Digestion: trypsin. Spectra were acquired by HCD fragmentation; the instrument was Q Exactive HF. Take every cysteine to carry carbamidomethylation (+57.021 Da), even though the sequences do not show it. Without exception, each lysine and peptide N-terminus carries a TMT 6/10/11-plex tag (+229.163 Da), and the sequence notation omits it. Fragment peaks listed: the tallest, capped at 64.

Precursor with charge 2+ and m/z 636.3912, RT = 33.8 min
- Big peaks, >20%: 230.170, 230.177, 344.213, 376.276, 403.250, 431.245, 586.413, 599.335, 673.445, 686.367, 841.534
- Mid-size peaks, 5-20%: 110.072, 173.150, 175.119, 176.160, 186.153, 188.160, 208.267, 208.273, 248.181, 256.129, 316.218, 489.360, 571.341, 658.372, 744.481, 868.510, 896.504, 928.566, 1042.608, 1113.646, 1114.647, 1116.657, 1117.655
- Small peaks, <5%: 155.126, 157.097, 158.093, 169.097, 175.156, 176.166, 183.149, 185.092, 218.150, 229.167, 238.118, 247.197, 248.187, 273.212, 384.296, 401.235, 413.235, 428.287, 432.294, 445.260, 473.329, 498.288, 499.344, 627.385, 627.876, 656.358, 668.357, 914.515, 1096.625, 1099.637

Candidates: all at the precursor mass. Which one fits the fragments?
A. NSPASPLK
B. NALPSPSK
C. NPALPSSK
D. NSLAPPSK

A. Matched b and y fragment ions: 12 for A, 4 for B, 4 for C and 6 for D.

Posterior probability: 0.99
Peaks accounted for: 157.097 internal SP-CO, 169.097 internal PA, 185.092 internal SP, 230.170 tag ion, 238.118 internal SPA-H2O, 256.129 internal SPA, 316.218 a1, 344.213 b1, 376.276 y1, 403.250 a2, 413.235 b2-H2O, 431.245 b2, 489.360 y2, 571.341 a4, 586.413 y3, 599.335 b4, 627.385 prec-H2O^2, 627.876 prec-NH3^2, 658.372 a5, 668.357 b5-H2O, 673.445 y4, 686.367 b5, 744.481 y5, 841.534 y6, 868.510 a7, 896.504 b7, 928.566 y7